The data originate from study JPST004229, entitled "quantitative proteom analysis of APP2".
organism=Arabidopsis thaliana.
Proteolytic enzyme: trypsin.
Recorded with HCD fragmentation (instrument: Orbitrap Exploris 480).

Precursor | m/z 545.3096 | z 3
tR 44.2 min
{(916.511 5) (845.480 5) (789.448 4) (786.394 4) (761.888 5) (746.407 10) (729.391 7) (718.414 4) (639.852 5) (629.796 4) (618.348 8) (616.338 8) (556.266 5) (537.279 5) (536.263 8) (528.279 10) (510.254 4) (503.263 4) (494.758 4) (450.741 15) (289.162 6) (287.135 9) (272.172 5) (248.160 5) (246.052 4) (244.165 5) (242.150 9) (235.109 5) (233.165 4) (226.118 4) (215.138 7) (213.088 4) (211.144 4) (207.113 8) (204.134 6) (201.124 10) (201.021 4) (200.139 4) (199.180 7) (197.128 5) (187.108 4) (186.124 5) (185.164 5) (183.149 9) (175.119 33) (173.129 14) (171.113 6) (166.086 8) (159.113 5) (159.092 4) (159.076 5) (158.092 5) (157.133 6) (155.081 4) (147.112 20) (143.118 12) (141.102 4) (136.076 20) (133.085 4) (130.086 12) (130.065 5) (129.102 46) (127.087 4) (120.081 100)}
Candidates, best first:
* LKDTIFAVQEQLTK - 0.90
Elemental formula: C74H124N18O23
Calculated monoisotopic mass: 1632.9087 Da
Precursor mass error: -1.0 ppm
Explained intensity: 39%
Bond coverage: 6 of 13
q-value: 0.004
Observed mass: 1632.907 Da
What each peak is: 120.081 = immonium F | 129.102 = y1-H2O+ | 130.086 = y1-NH3+ | 147.112 = y1+ | 248.160 = y2+ | 618.348 = y5+ | 718.414 = b6+ | 729.391 = y6-NH3+ | 746.407 = y6+ | 789.448 = b7+ | 845.480 = y7+ | 916.511 = y8+